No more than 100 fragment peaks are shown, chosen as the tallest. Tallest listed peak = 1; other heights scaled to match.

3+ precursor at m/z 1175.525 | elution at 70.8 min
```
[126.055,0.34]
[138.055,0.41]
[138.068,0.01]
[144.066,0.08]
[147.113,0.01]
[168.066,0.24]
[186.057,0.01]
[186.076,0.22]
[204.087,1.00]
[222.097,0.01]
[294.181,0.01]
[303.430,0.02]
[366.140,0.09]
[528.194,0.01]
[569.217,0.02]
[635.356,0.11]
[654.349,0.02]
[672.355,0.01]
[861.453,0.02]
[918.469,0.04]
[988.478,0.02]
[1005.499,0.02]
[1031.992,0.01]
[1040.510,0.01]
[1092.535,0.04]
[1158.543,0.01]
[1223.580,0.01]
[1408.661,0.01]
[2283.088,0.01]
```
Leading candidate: AIATDTVANMSSGPEPPFFK with an N-glycan of about 1445 Da, composition not settled
Conf.: 90%
Measured neutral mass: 3523.553 Da
Peak labels: 147.113: y1, 294.181: y2, 635.356: y5, 861.453: y7, 918.469: y8, 1005.499: y9, 1092.535: y10, 1223.580: y11, 1408.661: y13, 672.355: b7, 988.478: b10, 654.349: b7-H2O, 138.055: oxonium HexNAc fragment, 144.066: oxonium HexNAc fragment, 168.066: oxonium HexNAc-2H2O, 186.076: oxonium HexNAc-H2O, 204.087: oxonium HexNAc, 366.140: oxonium HexHexNAc, 528.194: oxonium Hex2HexNAc, 1040.510: Y0++, 2283.088: Y1

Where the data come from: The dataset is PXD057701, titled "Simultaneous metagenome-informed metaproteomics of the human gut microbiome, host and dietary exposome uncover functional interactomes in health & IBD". Organisms in this study: Homo sapiens and Mus musculus. The protein sample was treated with trypsin for digestion. The spectra were recorded with HCD fragmentation.